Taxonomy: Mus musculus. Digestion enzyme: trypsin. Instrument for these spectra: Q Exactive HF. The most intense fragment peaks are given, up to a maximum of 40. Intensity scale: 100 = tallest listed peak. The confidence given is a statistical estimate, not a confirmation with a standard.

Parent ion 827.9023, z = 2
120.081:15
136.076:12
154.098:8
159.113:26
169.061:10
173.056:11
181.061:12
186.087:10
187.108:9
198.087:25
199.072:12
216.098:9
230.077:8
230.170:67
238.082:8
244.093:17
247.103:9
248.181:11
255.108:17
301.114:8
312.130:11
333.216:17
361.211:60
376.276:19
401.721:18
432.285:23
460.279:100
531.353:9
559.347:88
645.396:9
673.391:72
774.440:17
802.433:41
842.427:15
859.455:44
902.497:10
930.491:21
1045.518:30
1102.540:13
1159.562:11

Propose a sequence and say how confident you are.
[+229.1629]-MVVNEGADGGQSVY, probability 99%

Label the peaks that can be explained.
| m/z | ion |
|---|---|
| 136.076 | immonium Y |
| 159.113 | int. SV-CO |
| 173.056 | int. DG |
| 186.087 | int. GQ |
| 187.108 | int. SV |
| 198.087 | int. QS-H2O |
| 216.098 | int. QS |
| 230.077 | int. DGG |
| 230.170 | intact tag |
| 244.093 | int. NE |
| 301.114 | int. NEG |
| 333.216 | a1 |
| 361.211 | b1 |
| 432.285 | a2 |
| 460.279 | b2 |
| 531.353 | a3 |
| 559.347 | b3 |
| 645.396 | a4 |
| 673.391 | b4 |
| 774.440 | a5 |
| 802.433 | b5 |
| 842.427 | b6-NH3 |
| 859.455 | b6 |
| 902.497 | a7 |
| 930.491 | b7 |
| 1045.518 | b8 |
| 1102.540 | b9 |
| 1159.562 | b10 |

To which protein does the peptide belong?
Adenosine 5'-monophosphoramidase HINT1 (Hint1, P70349), residues 96 to 109.